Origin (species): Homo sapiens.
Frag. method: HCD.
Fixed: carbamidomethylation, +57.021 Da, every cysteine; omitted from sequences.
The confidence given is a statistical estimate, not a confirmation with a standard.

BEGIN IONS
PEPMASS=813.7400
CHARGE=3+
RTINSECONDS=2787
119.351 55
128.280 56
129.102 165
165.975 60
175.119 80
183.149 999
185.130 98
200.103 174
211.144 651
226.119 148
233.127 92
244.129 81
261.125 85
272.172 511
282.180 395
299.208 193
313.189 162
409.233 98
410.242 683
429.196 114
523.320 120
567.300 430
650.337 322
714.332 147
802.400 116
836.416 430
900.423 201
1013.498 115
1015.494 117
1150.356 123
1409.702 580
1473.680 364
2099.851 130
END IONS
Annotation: 175.119: y1 | 272.172: y2 | 409.233: y3 | 567.300: y5 | 714.332: y6 | 900.423: y7 | 1013.498: y8 | 1473.680: y12 | 1015.494: y17^2 | 211.144: b2 | 282.180: b3 | 410.242: b4 | 523.320: b5 | 650.337: y6-64 | 836.416: y7-64 | 1409.702: b13-17 | 183.149: a2 | 185.130: int. LA | 200.103: int. AQ | 233.127: int. PY-28 | 244.129: int. DK | 261.125: int. PY | 313.189: int. LAQ | 429.196: int. IAED
Suggested sequence: PLAQIAEDKPYAELWM[Oxidation]GTHPR [99%]
Elemental formula: C110H167N29O32S
Calculated mass: 2438.2053 Da
Error: -2.9 ppm
From protein: Mannose-6-phosphate isomerase (MPI, P34949)
Residues: 36-56